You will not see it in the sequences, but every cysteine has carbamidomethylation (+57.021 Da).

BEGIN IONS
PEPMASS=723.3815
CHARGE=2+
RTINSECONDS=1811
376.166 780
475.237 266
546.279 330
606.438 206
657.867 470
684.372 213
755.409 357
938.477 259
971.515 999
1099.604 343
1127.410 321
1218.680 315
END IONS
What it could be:
- MPFVATKYYKPT [probable]
Elemental formula: C70H104N14O17S | Mass error: +4.1 ppm | Explained intensity: 64% | Backbone bonds with an ion: 5 of 11 | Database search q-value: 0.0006 | Residues the ladder does not order: P2-F3, T6-Y8, Y9-T12
Annotated peaks: 971.515 y8; 376.166 b3; 657.867 y11²⁺; 546.279 b5; 475.237 b4; 938.477 b8

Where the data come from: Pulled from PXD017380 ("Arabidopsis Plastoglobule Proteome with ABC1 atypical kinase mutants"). Taxon: Arabidopsis thaliana. Sample details: strain: Col-0; time: 2.5 weeks growth; medium: soil, 16 hour photoperiod. The peptides come from proteins digested with trypsin. For these measurements the instrument was Q Exactive.